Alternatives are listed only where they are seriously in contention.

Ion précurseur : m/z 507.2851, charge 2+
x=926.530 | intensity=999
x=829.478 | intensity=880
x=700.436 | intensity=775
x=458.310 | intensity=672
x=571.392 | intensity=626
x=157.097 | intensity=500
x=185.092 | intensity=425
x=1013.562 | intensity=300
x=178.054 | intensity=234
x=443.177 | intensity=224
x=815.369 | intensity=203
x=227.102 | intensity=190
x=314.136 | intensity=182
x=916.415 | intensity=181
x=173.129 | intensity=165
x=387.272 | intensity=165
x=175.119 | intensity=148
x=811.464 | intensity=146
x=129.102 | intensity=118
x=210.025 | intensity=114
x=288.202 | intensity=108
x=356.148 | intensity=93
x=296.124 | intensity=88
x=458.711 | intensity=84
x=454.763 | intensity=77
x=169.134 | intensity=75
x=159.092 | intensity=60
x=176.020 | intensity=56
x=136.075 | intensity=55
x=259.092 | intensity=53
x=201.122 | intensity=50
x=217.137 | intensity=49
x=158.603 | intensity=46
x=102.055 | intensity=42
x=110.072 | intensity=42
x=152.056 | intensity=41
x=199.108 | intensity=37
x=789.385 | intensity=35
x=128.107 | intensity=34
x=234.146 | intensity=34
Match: SPEEIAVLR (confident, 99%)
Modifications: none
Chemical formula: C44H76N12O15
Theoretical neutral mass: 1012.5553 Da
Mass error: +0.3 ppm
Share of listed intensity explained: 80%
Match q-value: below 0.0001
Source protein: Xaa-Pro aminopeptidase (pepP, P15034)
Residues: 178-186
Precursor neutral mass: 1012.556 Da
Order taken from the database: none
Fragment assignments: 926.530: y8, 829.478: y7, 700.436: y6, 458.310: y4, 571.392: y5, 157.097: a2, 185.092: b2, 1013.562: parent, 443.177: b4, 227.102: internal-PE, 314.136: b3, 387.272: y3, 175.119: y1, 811.464: y7-H2O, 288.202: y2, 356.148: internal-PEE, 296.124: b3-H2O, 454.763: y8-H2O++, 259.092: internal-EE, 102.055: Imm-E, 199.108: internal-PE-CO

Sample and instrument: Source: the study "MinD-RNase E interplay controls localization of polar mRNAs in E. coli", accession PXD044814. Sample organism: Escherichia coli. The sample: strain: chi1488 (minicell-producing); material: minicells (cell poles); extract: anti-GFP pull-down of MS2-GFP-bound RNA, on-bead tryptic digest. Digestion was done with trypsin. Which instrument? Q Exactive Plus. Processing: isotope clusters collapsed and converted to charge 1; other peaks left as measured.